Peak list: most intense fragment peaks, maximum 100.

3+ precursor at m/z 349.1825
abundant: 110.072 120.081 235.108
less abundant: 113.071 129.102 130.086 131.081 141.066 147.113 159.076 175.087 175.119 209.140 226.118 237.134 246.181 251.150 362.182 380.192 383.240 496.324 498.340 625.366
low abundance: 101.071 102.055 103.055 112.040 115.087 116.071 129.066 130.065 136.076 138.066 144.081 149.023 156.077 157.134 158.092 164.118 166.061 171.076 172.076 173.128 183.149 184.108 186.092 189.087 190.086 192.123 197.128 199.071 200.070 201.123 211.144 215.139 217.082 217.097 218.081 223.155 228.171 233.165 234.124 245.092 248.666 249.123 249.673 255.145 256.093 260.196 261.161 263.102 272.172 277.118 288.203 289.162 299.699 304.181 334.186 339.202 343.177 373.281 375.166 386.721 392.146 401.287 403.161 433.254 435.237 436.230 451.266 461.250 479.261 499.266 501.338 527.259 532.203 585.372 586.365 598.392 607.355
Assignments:
ion	m/z
y1 +K	147.113
y2 +V	246.181
y3 +H	383.240
y3(2+)	192.123
y4 +L	496.324
y4(2+)	248.666
y5 +E	625.366
y6(2+) +F	386.721
b2 +GT	159.076
y1-H2O	129.102
y1-NH3	130.086
y2-H2O	228.171
y5-H2O	607.355
y5-H2O(2+)	304.181
b2-H2O	141.066
b3-H2O	256.093
b4-H2O	403.161
b5-H2O	532.203
a2	131.081
prec-H2O(3+)	343.177
int TD-CO	189.087
int TD-H2O	199.071
int HV-CO	209.140
int TD	217.082
int LH-CO	223.155
int DF-CO	235.108
int HV	237.134
int FE-CO	249.123
int LH	251.150
int DF	263.102
int FE	277.118
int ELH-H2O	362.182
int ELH	380.192
int DFE	392.146
int ELHV	479.261
int FELH	527.259
Imm-E	102.055
Imm-H	110.072
Imm-F	120.081
Sequence: GTDFELHVK
Probability: 0.99
Mods: none
Theoretical neutral mass: 1044.5240 Da
Precursor mass error: +1.6 ppm
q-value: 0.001
Source protein: Biotin carboxyl carrier protein of acetyl-CoA carboxylase (accB, Q54761)
Measured neutral mass: 1044.526 Da
Order taken from the database: G1-T2

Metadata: The sample comes from Synechococcus elongatus PCC 7942 = FACHB-805. Experimental condition: strain: PCC 7942; material: isolated thylakoid membranes; genotype: wild type; medium: BG11; treatment: growth light (40 µmol photons m-2 s-1); time: 14 days. Proteins were subjected to digestion with trypsin. Instrument = Q Exactive.